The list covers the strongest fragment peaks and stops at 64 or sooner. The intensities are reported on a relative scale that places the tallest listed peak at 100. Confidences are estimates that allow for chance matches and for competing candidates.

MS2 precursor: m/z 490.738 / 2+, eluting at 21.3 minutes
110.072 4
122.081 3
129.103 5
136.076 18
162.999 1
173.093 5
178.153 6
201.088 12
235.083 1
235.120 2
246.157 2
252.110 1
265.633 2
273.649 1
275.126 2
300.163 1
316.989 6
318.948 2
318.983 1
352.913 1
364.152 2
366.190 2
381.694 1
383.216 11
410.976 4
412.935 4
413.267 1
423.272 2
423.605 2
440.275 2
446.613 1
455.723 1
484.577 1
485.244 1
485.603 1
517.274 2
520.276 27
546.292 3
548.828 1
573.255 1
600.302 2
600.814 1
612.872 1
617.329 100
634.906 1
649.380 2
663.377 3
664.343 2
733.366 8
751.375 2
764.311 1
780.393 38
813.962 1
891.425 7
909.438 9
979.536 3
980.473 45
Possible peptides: {"AEYPHHRA": "99%"}
Mods: none
Calculated mass: 979.4624 Da
Bonds covered: 7 of 7
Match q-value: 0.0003
From protein: Protein Jade-3 (JADE3, Q92613)
Position in protein: 375-382
Order taken from the database: none
Fragment matches: 110.07 (Imm-H), 136.08 (Imm-Y), 173.09 (a2), 201.09 (b2), 235.12 (internal PH), 246.16 (y2), 275.13 (internal HH), 364.15 (b3), 366.19 (y3-NH3), 383.22 (y3), 520.28 (y4), 600.30 (y5-NH3), 617.33 (y5), 780.39 (y6), 891.43 (b7), 909.44 (y7), 980.47 (prec)

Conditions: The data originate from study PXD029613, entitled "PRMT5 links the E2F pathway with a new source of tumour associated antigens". Sampled organism(s): Homo sapiens. Immunopeptidomics of HLA class I peptides from HCT116 colon cancer cells treated with the PRMT5 inhibitor T1-44 or DMSO vehicle. The aim is to find retained-intron-derived peptides presented on MHC class I after PRMT5 inhibition. Sample details: strain: HCT116; material: colon cancer cells. Enzyme field: none; sample not digested. Acquisition instrument: Orbitrap Fusion Lumos.